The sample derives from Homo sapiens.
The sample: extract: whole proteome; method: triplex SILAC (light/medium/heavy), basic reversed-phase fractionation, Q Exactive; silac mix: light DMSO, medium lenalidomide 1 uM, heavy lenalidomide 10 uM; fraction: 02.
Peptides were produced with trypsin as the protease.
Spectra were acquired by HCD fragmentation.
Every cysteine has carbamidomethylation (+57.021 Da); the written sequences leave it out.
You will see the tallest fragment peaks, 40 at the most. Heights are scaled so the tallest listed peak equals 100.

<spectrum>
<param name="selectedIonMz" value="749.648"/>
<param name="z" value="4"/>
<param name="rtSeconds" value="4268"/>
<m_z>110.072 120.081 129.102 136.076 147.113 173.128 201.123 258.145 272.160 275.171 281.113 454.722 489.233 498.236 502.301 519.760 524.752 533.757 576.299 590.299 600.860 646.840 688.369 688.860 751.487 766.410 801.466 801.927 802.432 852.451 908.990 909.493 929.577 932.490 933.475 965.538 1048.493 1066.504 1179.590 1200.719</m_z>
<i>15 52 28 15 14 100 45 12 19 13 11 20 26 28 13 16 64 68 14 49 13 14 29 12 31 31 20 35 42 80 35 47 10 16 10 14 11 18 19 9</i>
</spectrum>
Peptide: SLAFHHSQSALLTASEDGTLKLWNLQK
ID confidence: 99%
Mods: none
Bonds covered: 14 of 26
Organism: Homo sapiens
Measured neutral mass: 2994.563 Da
Peak labels:
| m/z | ion |
|---|---|
| 147.113 | y1 +K |
| 275.171 | y2 +Q |
| 502.301 | y4 +NL |
| 801.466 | y6 +LW |
| 1200.719 | y10 |
| 600.860 | y10(2+) |
| 766.410 | y13(2+) +SED |
| 801.927 | y14(2+) +A |
| 852.451 | y15(2+) +T |
| 908.990 | y16(2+) +L |
| 965.538 | y17(2+) +L |
| 932.490 | y25(3+) |
| 201.123 | b2 +SL |
| 272.160 | b3 +A |
| 454.722 | b8(2+) |
| 498.236 | b9(2+) +S |
| 1066.504 | b10 +A |
| 533.757 | b10(2+) |
| 1179.590 | b11 +L |
| 590.299 | b11(2+) |
| 646.840 | b12(2+) +L |
| 129.102 | y1-H2O |
| 258.145 | y2-NH3 |
| 489.233 | b9-H2O(2+) |
| 1048.493 | b10-H2O |
| 524.752 | b10-H2O(2+) |
| 173.128 | a2 |
| 110.072 | imm(H) |
| 120.081 | imm(F) |
| 802.432 | y14(2+) 13C |
| 909.493 | y16(2+) 13C |